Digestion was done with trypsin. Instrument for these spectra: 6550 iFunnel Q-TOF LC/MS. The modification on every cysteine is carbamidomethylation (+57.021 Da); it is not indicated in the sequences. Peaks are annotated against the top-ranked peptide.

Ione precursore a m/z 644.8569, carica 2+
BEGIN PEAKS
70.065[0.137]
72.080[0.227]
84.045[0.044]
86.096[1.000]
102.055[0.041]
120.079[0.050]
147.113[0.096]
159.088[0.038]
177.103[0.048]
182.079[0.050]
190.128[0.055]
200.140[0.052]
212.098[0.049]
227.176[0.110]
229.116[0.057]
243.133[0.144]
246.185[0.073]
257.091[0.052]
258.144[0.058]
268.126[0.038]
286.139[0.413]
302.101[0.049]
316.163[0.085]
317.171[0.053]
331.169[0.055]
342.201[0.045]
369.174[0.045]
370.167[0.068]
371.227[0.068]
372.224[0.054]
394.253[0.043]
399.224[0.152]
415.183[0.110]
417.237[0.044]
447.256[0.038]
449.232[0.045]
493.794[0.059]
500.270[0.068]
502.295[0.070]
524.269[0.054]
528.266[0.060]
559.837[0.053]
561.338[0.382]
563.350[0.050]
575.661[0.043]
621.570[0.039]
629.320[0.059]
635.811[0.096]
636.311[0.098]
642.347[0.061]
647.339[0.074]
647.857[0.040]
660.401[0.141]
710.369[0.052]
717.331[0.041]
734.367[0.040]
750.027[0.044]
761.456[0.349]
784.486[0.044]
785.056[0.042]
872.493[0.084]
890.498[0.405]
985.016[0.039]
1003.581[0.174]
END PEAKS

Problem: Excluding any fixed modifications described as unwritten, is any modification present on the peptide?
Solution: No, none to report.

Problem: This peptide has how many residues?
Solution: The peptide is 12 residues long.

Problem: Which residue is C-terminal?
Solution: Lysine (K).

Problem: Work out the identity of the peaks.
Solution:
ion	m/z
immonium P	70.065
immonium V	72.080
immonium E-H2O	84.045
immonium L/I	86.096
immonium E	102.055
immonium F	120.079
y1	147.113
int IL	227.176
int LE	243.133
a3	258.144
b3-H2O	268.126
b3	286.139
int PAF	316.163
int DIL	342.201
a4	371.227
y7-H2O++	372.224
b4	399.224
y4-NH3	447.256
a5	500.270
y9++	502.295
b5	528.266
y5	561.338
b6	629.320
b7-H2O	710.369
y7	761.456
y8-H2O	872.493
y8	890.498
y9	1003.581

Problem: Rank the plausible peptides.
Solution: GDILETVPAFVK
Confidence in the match: 99%
Lower-ranked matches: none in contention

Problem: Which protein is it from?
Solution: Class I SAM-dependent methyltransferase (HU747_17670, A0ABR6VAK0), residues 150 to 161.

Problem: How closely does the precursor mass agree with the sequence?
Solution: The calculated m/z comes out at 644.8610, for an error of -6.4 ppm.

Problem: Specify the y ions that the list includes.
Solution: y1, y5, y7, y8 and y9.